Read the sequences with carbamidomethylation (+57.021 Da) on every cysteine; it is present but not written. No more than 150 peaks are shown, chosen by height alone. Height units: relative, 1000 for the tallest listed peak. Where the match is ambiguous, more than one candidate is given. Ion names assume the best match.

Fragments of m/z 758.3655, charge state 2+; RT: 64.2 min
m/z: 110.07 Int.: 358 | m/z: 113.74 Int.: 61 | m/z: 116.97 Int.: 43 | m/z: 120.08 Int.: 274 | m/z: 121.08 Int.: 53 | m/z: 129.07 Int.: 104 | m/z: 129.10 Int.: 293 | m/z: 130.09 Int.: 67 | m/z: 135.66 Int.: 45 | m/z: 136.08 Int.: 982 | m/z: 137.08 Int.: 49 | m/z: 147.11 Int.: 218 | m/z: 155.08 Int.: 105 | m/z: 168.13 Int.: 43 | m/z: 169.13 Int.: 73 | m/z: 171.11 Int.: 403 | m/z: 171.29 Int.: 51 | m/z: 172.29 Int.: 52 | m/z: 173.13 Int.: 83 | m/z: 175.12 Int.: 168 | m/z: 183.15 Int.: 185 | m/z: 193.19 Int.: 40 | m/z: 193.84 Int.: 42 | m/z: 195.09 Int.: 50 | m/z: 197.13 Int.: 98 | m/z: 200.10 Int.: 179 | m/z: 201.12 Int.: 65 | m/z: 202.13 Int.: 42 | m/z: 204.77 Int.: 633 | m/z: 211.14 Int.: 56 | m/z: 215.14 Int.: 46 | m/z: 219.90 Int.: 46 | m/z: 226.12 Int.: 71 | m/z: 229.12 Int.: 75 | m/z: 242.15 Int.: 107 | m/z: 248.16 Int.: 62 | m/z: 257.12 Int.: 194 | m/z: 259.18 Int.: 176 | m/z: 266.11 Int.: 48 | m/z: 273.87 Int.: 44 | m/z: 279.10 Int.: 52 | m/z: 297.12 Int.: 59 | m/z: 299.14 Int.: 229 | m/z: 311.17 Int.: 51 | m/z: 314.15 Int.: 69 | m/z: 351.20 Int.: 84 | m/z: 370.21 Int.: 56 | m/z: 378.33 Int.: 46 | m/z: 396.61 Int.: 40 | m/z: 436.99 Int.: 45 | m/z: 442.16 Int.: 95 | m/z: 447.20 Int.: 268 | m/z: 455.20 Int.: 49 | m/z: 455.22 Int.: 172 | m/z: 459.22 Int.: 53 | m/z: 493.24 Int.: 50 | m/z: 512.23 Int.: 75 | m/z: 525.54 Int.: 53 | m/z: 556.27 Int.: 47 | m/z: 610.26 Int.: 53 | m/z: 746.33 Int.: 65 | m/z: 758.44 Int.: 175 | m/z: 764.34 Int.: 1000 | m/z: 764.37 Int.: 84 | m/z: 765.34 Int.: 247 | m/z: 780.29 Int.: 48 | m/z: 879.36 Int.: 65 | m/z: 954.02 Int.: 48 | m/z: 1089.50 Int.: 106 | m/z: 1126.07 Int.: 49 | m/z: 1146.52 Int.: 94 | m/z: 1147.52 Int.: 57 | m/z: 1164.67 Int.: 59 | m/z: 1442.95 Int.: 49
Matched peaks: 110.07 immonium H; 120.08 immonium F; 121.08 immonium F 13C; 129.07 int(GA); 136.08 immonium Y; 137.08 immonium Y 13C; 155.08 int(GP); 171.11 b2; 183.15 int(PI-CO); 195.09 int(HG); 200.10 int(AQ); 201.12 int(ID-CO); 211.14 int(PI); 229.12 int(ID); 242.15 b3; 257.12 int(GAQ); 314.15 int(GAQG); 370.21 b4; 447.20 y4; 455.20 int(PGYH); 512.23 int(PGYHG); 610.26 y5; 746.33 y7-H2O; 764.34 y7; 765.34 y7 13C; 879.36 y8; 1089.50 y10; 1146.52 y11; 1147.52 y11 13C
Candidate: LGAQGPIDPGYHGSF
Reliability: confident, 99%
Lower-ranked matches: nothing close
PTMs: none
Precursor error: +0.7 ppm
Backbone bonds with an ion: 8 of 14
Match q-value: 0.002

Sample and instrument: The protease here was trypsin. Acquisition instrument: Q Exactive.